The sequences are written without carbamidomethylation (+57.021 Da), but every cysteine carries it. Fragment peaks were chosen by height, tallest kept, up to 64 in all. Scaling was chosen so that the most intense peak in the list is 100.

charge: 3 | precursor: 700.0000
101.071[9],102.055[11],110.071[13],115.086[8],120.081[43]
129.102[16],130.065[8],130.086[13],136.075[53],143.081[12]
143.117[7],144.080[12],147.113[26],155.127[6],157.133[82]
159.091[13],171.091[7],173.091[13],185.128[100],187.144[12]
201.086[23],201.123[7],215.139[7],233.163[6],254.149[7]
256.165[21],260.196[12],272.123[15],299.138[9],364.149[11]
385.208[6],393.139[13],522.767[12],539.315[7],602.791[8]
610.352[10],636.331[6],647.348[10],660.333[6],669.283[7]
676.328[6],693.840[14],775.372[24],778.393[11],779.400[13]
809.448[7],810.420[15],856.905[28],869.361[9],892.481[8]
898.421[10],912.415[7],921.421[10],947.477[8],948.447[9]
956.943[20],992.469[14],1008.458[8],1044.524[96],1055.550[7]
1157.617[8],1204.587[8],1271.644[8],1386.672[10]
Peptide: IAAEYYDNLPHYNSWIK at M+1 - 90%
PTMs: none | Chemical formula: C99H137N23O28 | Matched intensity: 74% | Cleavages seen: 14 of 16 | Precursor neutral mass: 2096.978 Da (M+1 peak) | Residues the ladder does not order: N13-W15
Fragment matches: y1+ at 147.113; y2+ at 260.196; y5+ at 647.348; y6+ at 810.420; y7+ at 947.477; y8+ at 1044.524; y8++ at 522.767; y9+ at 1157.617; y10+ at 1271.644; y10++ at 636.331; y11+ at 1386.672; y11++ at 693.840; y12++ at 775.372; y13++ at 856.905; y14++ at 921.421; y15++ at 956.943; y16++ at 992.469; b2+ at 185.128; b3+ at 256.165; b4+ at 385.208; y1-H2O+ at 129.102; y1-NH3+ at 130.086; y14-H2O++ at 912.415; y15-NH3++ at 948.447; a2+ at 157.133; int. AA-CO at 115.086; int. AA at 143.081; int. AE-CO at 173.091; int. AE at 201.086; int. AAE at 272.123; int. AEY at 364.149; int. YDN at 393.139; immonium E at 102.055; immonium H at 110.071; immonium Y at 136.075; immonium W at 159.091

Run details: The material is from Homo sapiens. Protease for the digest: trypsin. Fragmentation was carried out by HCD.